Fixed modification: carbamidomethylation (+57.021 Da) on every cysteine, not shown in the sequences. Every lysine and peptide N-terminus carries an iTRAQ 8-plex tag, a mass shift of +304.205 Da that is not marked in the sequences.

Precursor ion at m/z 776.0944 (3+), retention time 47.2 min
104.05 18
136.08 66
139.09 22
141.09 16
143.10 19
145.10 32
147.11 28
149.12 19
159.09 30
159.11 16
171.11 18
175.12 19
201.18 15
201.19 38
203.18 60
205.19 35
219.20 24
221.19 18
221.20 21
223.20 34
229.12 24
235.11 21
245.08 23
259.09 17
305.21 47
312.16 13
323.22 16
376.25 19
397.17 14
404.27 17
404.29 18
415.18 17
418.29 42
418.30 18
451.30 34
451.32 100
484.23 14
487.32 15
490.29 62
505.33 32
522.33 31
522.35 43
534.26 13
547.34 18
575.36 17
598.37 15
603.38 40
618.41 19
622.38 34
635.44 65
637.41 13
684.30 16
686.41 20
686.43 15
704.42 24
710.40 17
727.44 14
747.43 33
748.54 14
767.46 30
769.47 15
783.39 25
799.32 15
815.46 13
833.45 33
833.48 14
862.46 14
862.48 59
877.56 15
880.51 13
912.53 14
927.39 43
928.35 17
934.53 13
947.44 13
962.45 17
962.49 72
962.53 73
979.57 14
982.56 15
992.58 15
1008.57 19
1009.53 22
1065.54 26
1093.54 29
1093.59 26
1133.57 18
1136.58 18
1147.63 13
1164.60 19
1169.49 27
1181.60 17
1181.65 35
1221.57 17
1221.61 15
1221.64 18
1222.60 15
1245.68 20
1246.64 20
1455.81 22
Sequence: LSIEDFTAYGGVFGNK
Confidence: fairly high, 90%
Could also be: none
Chemical formula: C93[13C]14H164N24[15N]2O31; Calculated monoisotopic mass: 2325.2466 Da; Matched intensity: 18%; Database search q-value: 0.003; Protein: ATPase H+ transporting accessory protein 1 (ATP6AP1, A0ABI7VTV7); Position in protein: 92-107; Species: Felis catus; Neutral mass: 2325.261 Da; Residues whose order the peaks leave open: E4-D5, T7-A8, G10-F13, G14-N15
Peak identities: 451.32 = y1; 622.38 = y3; 982.56 = y7; 418.30 = b1; 505.33 = b2; 618.41 = b3; 862.48 = b5; 1009.53 = b6; 1181.65 = b8; 487.32 = b2-H2O; 136.08 = immonium Y; 305.21 = tag ion

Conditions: The sample analysed here came from Felis catus. Recorded for this sample: time: 7 days post-infection. Enzymatic digestion was performed using trypsin. Acquisition was done on TripleTOF 5600.